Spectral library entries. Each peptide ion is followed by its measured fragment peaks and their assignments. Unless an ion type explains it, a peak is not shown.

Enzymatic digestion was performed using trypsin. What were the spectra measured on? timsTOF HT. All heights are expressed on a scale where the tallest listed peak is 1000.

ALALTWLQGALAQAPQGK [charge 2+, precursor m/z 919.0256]
[256.164,176] = b3+
[369.247,241] = b4+
[429.246,1000] = y4+
[442.300,103] = a5+
[452.286,164] = b5-H2O+
[470.296,425] = b5+
[500.278,369] = y5+
[628.339,389] = y6+
[638.366,604] = b6-H2O+
[656.372,593] = b6+
[699.374,613] = y7+
[734.885,93] = y14++
[751.456,241] = b7-H2O+
[769.464,726] = b7+
[782.442,71] = y15-H2O++
[812.460,332] = y8+
[879.510,158] = b8-H2O+
[883.510,157] = y9+
[897.508,469] = b8+
[910.008,136] = precursor-H2O++
[910.509,214] = precursor-NH3++
[940.526,880] = y10+
[954.537,211] = b9+
[1025.576,244] = b10+
[1051.549,164] = y11-NH3+
[1068.578,343] = y11+
[1408.792,108] = b14+
[1581.883,306] = y15+
Posterior probability: 0.99

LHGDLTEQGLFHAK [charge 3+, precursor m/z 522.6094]
[251.152,136] = b2+
[285.137,86] = internal FH
[355.209,317] = y3+
[405.186,69] = b4-H2O+
[423.199,284] = b4+
[502.282,75] = y4+
[536.280,427] = b5+
[609.335,98] = a6+
[615.364,117] = y5+
[619.322,514] = b6-H2O+
[637.337,442] = b6+
[672.384,1000] = y6+
[718.357,106] = y13-NH3++
[748.359,181] = b7-H2O+
[766.376,310] = b7+
[783.415,594] = y7-NH3+
[800.444,378] = y7+
[929.483,182] = y8+
[951.456,157] = b9+
Posterior probability: 0.98

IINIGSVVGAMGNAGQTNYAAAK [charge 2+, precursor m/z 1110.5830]
[341.218,72] = b3+
[511.323,40] = b5+
[580.343,46] = b6-H2O+
[637.334,31] = y6+
[679.411,195] = b7-H2O+
[697.419,44] = b7+
[738.377,82] = y7+
[778.480,67] = b8-H2O+
[796.485,61] = b8+
[853.501,32] = b9+
[924.548,73] = b10+
[994.484,39] = y10+
[1055.606,73] = b11+
[1165.562,42] = y12+
[1424.648,36] = y15+
[1993.986,146] = y21+
[2220.152,1000] = precursor+
Posterior probability: 0.99

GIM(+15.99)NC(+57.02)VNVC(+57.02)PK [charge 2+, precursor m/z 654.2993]
[262.086,159] = internal M(+15.99)N
[404.196,775] = y3+
[432.192,156] = b4+
[560.734,233] = y9-NH3++
[569.244,1000] = y9++
[617.307,438] = y5+
[622.299,255] = precursor-CH4SO++
[716.379,886] = y6+
[876.405,381] = y7+
[904.398,191] = b8+
[990.455,761] = y8+
[1137.496,224] = y9+
Posterior probability: 0.99